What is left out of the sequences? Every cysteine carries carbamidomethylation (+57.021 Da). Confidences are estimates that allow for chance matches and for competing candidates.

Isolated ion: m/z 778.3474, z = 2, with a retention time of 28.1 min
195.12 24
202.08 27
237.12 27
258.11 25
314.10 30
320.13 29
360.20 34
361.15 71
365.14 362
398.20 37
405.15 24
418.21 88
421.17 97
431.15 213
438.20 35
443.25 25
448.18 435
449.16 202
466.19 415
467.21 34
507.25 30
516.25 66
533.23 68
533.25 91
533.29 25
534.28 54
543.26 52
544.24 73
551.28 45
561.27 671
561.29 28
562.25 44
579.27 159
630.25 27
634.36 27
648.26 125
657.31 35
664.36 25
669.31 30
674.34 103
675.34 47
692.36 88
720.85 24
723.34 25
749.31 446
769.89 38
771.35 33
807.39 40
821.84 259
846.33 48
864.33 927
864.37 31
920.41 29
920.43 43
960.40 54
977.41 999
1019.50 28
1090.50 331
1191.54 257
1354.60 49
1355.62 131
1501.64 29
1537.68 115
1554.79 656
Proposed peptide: SNYTIIDTDDNER
Assignment confidence: near certain, 99%
PTMs: none
Molecular formula: C63H98N18O28
Matched intensity: 70%
Source protein: DNA 3'-5' helicase (uvrD, A0A0H3C7U0)
Protein positions: 143-155
Observed mass: 1554.680 Da
Peak assignments:
195.12 24 none
202.08 27 b2
237.12 27 none
258.11 25 none
314.10 30 none
320.13 29 none
360.20 34 none
361.15 71 none
365.14 362 b3
398.20 37 none
405.15 24 none
418.21 88 y3
421.17 97 none
431.15 213 none
438.20 35 a4
443.25 25 none
448.18 435 b4-H2O
449.16 202 b4-NH3
466.19 415 b4
467.21 34 none
507.25 30 none
516.25 66 none
533.23 68 y4
533.25 91 none
533.29 25 none
534.28 54 none
543.26 52 none
544.24 73 none
551.28 45 a5
561.27 671 b5-H2O
561.29 28 none
562.25 44 b5-NH3
579.27 159 b5
630.25 27 y5-H2O
634.36 27 none
648.26 125 y5
657.31 35 none
664.36 25 a6
669.31 30 y11-NH3²⁺
674.34 103 b6-H2O
675.34 47 b6-NH3
692.36 88 b6
720.85 24 none
723.34 25 none
749.31 446 y6
769.89 38 none
771.35 33 none
807.39 40 b7
821.84 259 none
846.33 48 y7-H2O
864.33 927 y7
864.37 31 none
920.41 29 none
920.43 43 none
960.40 54 y8-NH3
977.41 999 y8
1019.50 28 none
1090.50 331 y9
1191.54 257 y10
1354.60 49 y11
1355.62 131 none
1501.64 29 none
1537.68 115 none
1554.79 656 none

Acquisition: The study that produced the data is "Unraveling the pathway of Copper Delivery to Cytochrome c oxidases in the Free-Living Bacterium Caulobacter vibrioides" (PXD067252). Taxonomy: Caulobacter vibrioides NA1000. Experimental condition: strain: NA1000; material: whole cells. Peptides were produced with trypsin as the protease. Instrument: timsTOF Pro.